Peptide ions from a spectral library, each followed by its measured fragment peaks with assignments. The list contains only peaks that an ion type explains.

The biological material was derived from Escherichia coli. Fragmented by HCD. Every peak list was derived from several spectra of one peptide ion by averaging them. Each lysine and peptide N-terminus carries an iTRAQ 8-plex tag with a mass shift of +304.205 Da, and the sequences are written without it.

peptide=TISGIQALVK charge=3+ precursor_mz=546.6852
x=101.072 y=40 imm(Q)
x=305.212 y=20 intact tag
x=406.260 y=27 b1
x=451.319 y=100 y1
x=519.347 y=19 b2
x=550.388 y=65 y2
x=606.381 y=15 b3
x=645.390 y=16 b4-H2O
x=663.396 y=89 b4
x=734.512 y=12 y4
x=748.489 y=12 a5
x=776.487 y=37 b5
x=904.545 y=19 b6
x=975.583 y=22 b7
Posterior probability: 0.99

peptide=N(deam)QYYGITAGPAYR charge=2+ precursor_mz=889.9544
x=136.076 y=17 imm(Y)
x=175.120 y=36 y1
x=226.120 y=10 AGP internal
x=305.211 y=22 intact tag
x=321.157 y=6 y2-NH3
x=420.238 y=100 b1
x=489.248 y=7 y4-NH3
x=506.277 y=4 y4
x=520.301 y=42 a2
x=546.269 y=9 y5-NH3
x=548.297 y=21 b2
x=634.336 y=3 y6
x=711.364 y=12 b3
x=735.380 y=12 y7
x=881.449 y=10 precursor-NH3²⁺
x=905.484 y=15 y9
x=931.447 y=8 b5
x=1068.552 y=16 y10
x=1069.539 y=12 y10 M+1
x=1231.615 y=15 y11
x=1342.636 y=7 y12-NH3
x=1343.656 y=4 y12-NH3 M+1
x=1359.674 y=41 y12
Posterior probability: 0.99

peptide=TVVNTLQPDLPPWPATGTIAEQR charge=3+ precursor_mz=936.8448
x=101.072 y=37 imm(Q)
x=159.093 y=76 imm(W)
x=175.120 y=49 y1
x=303.180 y=24 y2
x=305.214 y=32 intact tag
x=381.195 y=38 PPW internal
x=406.261 y=33 b1
x=487.318 y=16 b2-H2O
x=505.333 y=37 b2
x=604.403 y=43 b3
x=712.378 y=98 y13²⁺
x=718.450 y=37 b4
x=801.472 y=22 b5-H2O
x=819.488 y=38 b5
x=875.457 y=17 y8
x=932.566 y=24 b6
x=946.493 y=16 y9
x=1043.561 y=100 y10
x=1060.643 y=71 b7
x=1229.629 y=18 y11
x=1272.708 y=18 b9
x=1273.698 y=20 b9 M+1
x=1326.688 y=29 y12
x=1327.708 y=34 y12 M+1
x=1423.747 y=48 y13
Posterior probability: 0.99